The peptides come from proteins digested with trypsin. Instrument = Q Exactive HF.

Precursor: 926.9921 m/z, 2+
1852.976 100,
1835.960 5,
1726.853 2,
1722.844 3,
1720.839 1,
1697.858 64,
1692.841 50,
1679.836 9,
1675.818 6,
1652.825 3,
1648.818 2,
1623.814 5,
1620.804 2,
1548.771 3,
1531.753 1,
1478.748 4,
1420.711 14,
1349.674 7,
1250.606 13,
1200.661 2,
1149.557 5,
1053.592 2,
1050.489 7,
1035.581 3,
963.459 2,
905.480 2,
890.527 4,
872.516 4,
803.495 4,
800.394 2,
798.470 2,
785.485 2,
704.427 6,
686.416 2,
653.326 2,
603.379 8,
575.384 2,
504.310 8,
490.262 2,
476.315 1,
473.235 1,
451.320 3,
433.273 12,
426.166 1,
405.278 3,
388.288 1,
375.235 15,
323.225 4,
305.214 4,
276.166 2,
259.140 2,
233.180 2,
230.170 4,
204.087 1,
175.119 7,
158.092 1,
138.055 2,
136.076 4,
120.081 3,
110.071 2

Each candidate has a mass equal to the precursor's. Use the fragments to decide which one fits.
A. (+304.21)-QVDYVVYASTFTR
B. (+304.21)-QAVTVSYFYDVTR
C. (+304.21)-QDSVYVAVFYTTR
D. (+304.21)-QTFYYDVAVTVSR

B

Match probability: 99%
Peak annotations:
* 175.119 = y1
* 276.166 = y2
* 375.235 = y3
* 490.262 = y4
* 653.326 = y5
* 800.394 = y6
* 963.459 = y7
* 1050.489 = y8
* 1149.557 = y9
* 1250.606 = y10
* 1349.674 = y11
* 1420.711 = y12
* 433.273 = b1
* 504.310 = b2
* 603.379 = b3
* 704.427 = b4
* 803.495 = b5
* 890.527 = b6
* 1053.592 = b7
* 1200.661 = b8
* 1478.748 = b10
* 158.092 = y1-NH3
* 259.140 = y2-NH3
* 473.235 = y4-NH3
* 686.416 = b4-H2O
* 785.485 = b5-H2O
* 872.516 = b6-H2O
* 1035.581 = b7-H2O
* 405.278 = a1
* 476.315 = a2
* 575.384 = a3
* 1852.976 = prec
* 426.166 = internal-FYD
* 120.081 = F immonium
* 136.076 = Y immonium
* 305.214 = whole tag